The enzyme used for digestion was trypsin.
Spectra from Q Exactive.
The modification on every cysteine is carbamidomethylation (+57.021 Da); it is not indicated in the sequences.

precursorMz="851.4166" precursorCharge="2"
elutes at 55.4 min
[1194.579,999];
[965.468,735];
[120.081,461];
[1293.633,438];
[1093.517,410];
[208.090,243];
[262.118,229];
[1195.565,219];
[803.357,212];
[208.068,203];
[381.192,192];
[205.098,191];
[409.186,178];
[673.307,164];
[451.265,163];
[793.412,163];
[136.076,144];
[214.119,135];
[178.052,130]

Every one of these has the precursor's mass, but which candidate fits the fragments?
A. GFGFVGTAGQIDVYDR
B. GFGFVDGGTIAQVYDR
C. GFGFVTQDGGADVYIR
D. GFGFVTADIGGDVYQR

Answer: C

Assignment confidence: confident, 99%
Fragment matches:
451.27: y3 +YIR
793.41: y7
965.47: y9 +DG
1093.52: y10 +Q
1194.58: y11 +T
1293.63: y12 +V
205.10: b2 +GF
262.12: b3 +G
409.19: b4 +F
381.19: a4
120.08: immonium F
136.08: immonium Y